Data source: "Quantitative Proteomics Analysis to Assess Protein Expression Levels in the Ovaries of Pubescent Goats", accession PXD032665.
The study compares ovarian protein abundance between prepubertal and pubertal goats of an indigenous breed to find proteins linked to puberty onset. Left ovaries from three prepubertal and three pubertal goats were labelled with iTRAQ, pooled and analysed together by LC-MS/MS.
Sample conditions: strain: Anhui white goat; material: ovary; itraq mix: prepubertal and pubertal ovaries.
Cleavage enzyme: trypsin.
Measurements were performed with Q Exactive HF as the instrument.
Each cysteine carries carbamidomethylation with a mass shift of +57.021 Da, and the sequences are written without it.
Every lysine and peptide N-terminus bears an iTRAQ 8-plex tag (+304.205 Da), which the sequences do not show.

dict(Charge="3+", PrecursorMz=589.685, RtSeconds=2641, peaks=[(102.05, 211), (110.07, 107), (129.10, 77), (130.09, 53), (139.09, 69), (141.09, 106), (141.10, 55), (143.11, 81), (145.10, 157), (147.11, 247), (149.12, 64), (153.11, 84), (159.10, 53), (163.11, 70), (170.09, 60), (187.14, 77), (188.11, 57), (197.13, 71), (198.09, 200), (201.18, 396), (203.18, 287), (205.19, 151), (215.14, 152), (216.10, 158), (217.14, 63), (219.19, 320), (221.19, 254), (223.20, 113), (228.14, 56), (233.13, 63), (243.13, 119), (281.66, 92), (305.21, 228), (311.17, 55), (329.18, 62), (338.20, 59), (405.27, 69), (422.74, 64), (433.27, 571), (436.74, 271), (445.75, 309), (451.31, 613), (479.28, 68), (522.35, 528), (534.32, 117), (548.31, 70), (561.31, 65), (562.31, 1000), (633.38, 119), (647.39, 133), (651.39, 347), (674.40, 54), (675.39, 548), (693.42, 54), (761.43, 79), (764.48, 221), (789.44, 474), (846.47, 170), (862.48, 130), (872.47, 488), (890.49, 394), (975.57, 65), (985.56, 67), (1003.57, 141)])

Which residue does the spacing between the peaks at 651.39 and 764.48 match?
Between the peaks lies a gap of 113.09, matching leucine or isoleucine (L/I), for which the residue mass is 113.08.

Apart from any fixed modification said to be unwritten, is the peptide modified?
Nope.

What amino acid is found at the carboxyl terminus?
Lysine, written K.

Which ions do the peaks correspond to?
  451.31 y1
  522.35 y2
  651.39 y3
  764.48 y4
  433.27 b1
  562.31 b2
  675.39 b3
  789.44 b4
  890.49 b5
  1003.57 b6
  633.38 y3-H2O
  872.47 b5-H2O
  985.56 b6-H2O
  534.32 a2
  862.48 a5
  975.57 a6
  198.09 int(NT-H2O)
  216.10 int(NT)
  243.13 int(EI)
  102.05 imm E
  305.21 tag ion

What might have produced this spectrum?
QEINTLLEAK
Match confidence: high, 99%

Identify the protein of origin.
Rho-associated protein kinase (ROCK1, A0A452EUH9), residues 809 to 818 (other genes whose proteins hold it: 7).